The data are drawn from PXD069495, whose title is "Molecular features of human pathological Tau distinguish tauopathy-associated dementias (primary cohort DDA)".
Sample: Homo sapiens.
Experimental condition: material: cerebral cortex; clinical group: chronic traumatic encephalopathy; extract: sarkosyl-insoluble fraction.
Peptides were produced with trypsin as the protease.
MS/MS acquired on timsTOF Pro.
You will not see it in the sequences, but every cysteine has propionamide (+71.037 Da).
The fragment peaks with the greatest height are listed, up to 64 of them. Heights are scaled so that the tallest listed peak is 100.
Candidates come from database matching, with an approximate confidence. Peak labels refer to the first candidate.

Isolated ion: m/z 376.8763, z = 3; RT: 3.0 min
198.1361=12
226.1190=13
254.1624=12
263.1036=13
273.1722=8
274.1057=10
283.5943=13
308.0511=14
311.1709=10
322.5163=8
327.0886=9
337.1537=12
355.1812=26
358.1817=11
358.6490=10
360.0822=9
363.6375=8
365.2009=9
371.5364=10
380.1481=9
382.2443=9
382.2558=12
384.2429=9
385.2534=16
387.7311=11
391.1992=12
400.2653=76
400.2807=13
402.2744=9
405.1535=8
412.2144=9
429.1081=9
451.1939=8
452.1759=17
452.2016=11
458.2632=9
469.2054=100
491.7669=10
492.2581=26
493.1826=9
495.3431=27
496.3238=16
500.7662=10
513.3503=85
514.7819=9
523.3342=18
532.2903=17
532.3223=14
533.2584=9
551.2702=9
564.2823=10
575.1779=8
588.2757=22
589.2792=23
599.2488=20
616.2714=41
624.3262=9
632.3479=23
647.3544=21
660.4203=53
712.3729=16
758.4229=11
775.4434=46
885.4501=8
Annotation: [(400.2653, "y3 +RPK"), (513.3503, "y4 +I"), (660.4203, "y5 +F"), (775.4434, "y6 +D"), (469.2054, "b4"), (616.2714, "b5 +F"), (885.4501, "b7 +IR"), (491.7669, "b8²⁺ +P"), (382.2558, "y3-H2O"), (495.3431, "y4-H2O"), (496.3238, "y4-NH3"), (758.4229, "y6-NH3"), (337.1537, "b3-NH3"), (451.1939, "b4-H2O"), (452.1759, "b4-NH3"), (599.2488, "b5-NH3"), (588.2757, "a5"), (254.1624, "int. RP"), (263.1036, "int. DF"), (391.1992, "int. KDF"), (532.2903, "int. DFIR")]
Candidate sequences:
#1 [Glu->pyro-Glu]-ENKDFIRPK | 0.75